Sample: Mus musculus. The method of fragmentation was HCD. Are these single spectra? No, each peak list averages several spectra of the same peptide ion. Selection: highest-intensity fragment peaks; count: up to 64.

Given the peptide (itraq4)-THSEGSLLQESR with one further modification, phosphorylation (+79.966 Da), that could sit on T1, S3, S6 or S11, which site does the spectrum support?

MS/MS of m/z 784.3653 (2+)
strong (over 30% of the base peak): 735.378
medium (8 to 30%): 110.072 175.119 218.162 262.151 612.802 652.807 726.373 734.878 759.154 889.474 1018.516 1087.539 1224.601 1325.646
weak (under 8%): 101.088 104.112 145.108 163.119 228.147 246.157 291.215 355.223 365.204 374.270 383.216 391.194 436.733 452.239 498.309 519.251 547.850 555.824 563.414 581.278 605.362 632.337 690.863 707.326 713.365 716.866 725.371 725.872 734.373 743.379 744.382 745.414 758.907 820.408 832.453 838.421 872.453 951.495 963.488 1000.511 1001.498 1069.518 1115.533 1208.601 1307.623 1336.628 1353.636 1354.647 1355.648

The position is S3, as in (itraq4)-THS(ph)EGSLLQESR. The modification must be on S3, not on T1, to fit b1 at 246.157 and b2 at 383.216. S3, not S6, is consistent with y7 at 832.453, y8 at 889.474 and y9 at 1018.516. Placement on S3 fits y2 at 262.151, y8 at 889.474 and y9 at 1018.516; placement on S11 does not.

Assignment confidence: almost certain, 99%
Interpreted peaks: immonium H 110.072, cleaved tag 145.108, y1 175.119, a1 218.162, b1 246.157, y2 262.151, a2 355.223, b2-H2O 365.204, b2 383.216, y3 391.194, b3-H3PO4 452.239, y4 519.251, b4-H3PO4 581.278, y11-H3PO4 2+ 612.802, y5 632.337, p-H3PO4 2+ 735.378, y6 745.414, y7 832.453, b7-H3PO4 838.421, y8-NH3 872.453, y8 889.474, b8-H3PO4 951.495, y9-H2O 1000.511, y9-NH3 1001.498, y9 1018.516, y10-H3PO4 1087.539, b10-H3PO4 1208.601, y11-H3PO4 1224.601